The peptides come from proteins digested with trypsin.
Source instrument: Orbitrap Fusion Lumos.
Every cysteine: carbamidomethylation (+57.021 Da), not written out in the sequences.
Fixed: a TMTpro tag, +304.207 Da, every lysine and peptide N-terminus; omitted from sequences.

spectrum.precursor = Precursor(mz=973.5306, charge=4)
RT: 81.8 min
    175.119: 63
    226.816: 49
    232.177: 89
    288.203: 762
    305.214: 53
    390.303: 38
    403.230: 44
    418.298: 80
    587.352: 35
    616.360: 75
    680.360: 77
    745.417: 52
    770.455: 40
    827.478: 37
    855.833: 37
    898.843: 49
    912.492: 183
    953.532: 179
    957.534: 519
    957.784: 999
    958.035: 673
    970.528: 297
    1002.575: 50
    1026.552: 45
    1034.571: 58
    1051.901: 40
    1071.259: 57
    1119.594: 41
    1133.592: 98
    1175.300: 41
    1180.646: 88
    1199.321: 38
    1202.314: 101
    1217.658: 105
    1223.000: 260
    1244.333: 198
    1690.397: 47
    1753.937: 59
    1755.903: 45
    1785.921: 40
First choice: LM[+15.9949]DLSINKNWIDKEEYPQSAAIDLR
Assignment confidence: 0.99
Alternatives: none found
Chemical formula: C155[13C]21H283N37[15N]6O52S
Precursor error: -3.5 ppm
Share of listed intensity explained: 74%
Cleavages seen: 13 of 24
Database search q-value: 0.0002
Observed mass: 3890.093 Da
Assignments: y1 = 175.12 | y2 = 288.20 | y3 = 403.23 | y5 = 587.35 | y7 = 745.42 | y9 = 970.53 | y10 = 1133.59 | y13^2 = 912.49 | y15^2 = 1026.55 | y16^2 = 1119.59 | y22^3 = 1071.26 | b1 = 418.30 | b3 = 680.36 | b8^2 = 770.46 | b9^2 = 827.48 | b12^2 = 1034.57 | b3-64 = 616.36 | a1 = 390.30 | parent-64^4 = 957.53 | tag ion = 305.21 | parent-64^4 M+1 = 957.78 | parent-64^4 M+2 = 958.04